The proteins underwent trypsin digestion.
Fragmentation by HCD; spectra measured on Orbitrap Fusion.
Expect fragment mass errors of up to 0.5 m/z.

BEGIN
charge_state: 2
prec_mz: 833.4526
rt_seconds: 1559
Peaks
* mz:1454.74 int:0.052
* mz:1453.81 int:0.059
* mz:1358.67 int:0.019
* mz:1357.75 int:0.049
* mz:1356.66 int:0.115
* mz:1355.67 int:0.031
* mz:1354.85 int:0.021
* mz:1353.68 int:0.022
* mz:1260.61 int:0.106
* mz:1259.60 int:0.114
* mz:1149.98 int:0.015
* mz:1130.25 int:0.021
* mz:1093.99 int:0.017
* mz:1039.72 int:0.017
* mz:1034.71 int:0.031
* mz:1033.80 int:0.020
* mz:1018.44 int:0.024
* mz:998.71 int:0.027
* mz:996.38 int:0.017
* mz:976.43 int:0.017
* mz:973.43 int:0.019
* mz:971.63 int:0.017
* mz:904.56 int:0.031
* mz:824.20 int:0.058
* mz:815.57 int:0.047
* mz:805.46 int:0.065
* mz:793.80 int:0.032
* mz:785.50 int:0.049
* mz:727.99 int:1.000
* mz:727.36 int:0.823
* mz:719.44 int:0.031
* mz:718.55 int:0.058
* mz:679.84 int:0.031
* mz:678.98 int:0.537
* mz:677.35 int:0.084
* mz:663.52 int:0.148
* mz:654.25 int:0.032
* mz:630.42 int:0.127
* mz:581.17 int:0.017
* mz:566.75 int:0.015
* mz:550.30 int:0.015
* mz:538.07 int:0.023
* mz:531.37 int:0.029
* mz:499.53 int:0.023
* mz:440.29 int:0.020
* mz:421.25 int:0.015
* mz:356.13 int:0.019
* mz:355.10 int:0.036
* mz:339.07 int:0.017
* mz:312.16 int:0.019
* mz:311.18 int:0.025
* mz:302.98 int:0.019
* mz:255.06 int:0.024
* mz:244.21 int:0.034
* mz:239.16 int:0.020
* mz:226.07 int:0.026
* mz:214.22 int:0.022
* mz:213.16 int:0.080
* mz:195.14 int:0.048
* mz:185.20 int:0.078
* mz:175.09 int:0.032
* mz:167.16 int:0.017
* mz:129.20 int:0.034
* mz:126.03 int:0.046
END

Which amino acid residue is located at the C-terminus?
It is lysine (K).

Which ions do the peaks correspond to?
129.20 (y(1)-H2O+) | 185.20 (a(2)+) | 195.14 (b(2)-H2O+) | 213.16 (b(2)+) | 440.29 (y(3)+) | 630.42 (y(10)++) | 678.98 (y(11)++) | 727.36 (y(12)++) | 785.50 (y(6)-H2O+) | 904.56 (y(7)+) | 1259.60 (y(10)+) | 1260.61 (y(10)+ iso1) | 1356.66 (y(11)+) | 1357.75 (y(11)+ iso1) | 1453.81 (y(12)+) | 1454.74 (y(12)+ iso1)

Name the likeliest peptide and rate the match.
LVPPPEETYSLHRK - firm, 99%